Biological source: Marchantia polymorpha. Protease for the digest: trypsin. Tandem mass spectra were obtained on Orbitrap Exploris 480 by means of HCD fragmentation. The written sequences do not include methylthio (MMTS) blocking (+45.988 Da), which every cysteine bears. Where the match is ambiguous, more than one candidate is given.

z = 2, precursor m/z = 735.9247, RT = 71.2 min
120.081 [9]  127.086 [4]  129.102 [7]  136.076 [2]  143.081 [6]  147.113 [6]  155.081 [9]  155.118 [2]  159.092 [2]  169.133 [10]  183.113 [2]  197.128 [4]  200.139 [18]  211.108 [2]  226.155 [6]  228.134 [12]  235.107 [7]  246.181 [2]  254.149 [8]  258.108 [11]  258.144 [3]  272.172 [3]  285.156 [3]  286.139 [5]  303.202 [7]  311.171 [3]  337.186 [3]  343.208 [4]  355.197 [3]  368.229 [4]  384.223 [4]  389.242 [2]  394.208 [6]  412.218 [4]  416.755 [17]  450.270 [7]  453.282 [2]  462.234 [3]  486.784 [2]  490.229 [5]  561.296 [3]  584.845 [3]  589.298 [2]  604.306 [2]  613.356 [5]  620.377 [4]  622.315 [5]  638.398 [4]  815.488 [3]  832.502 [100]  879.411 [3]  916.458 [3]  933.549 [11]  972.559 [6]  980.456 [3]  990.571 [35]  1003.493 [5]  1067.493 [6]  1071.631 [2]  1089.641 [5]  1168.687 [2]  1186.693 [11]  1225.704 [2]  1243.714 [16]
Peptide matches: {"NIGPVGTPPPVVAPR": 0.99}
Mods: none; Calculated monoisotopic mass: 1469.8354 Da; Precursor mass error: -0.4 ppm; Matched intensity: 69%; Bond coverage: 10 of 14; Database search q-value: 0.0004; Protein: LysM domain-containing protein (AXG93_4448s1050, A0A176VD03); Taxon: Marchantia polymorpha; Measured neutral mass: 1469.835 Da; Peptide ends: one end was not made by the enzyme; Order not fixed by the main ion series: N1-I2, P10-V12, P14-R15
Assignments:
  127.086 internal GP-28
  155.081 internal GP
  169.133 internal PV-28
  197.128 internal PV
  200.139 a2
  211.108 b2-17
  228.134 b2
  254.149 internal GPV
  258.144 internal VGT
  272.172 y2
  285.156 b3
  311.171 internal GPVG
  343.208 y3
  355.197 internal PVGT
  368.229 y7^2
  416.755 y8^2
  486.784 y10-18^2
  584.845 y12-18^2
  613.356 y13-18^2
  622.315 b7-17
  638.398 y6
  832.502 y8
  933.549 y9
  972.559 y10-18
  990.571 y10
  1071.631 y11-18
  1089.641 y11
  1168.687 y12-18
  1186.693 y12
  1225.704 y13-18
  1243.714 y13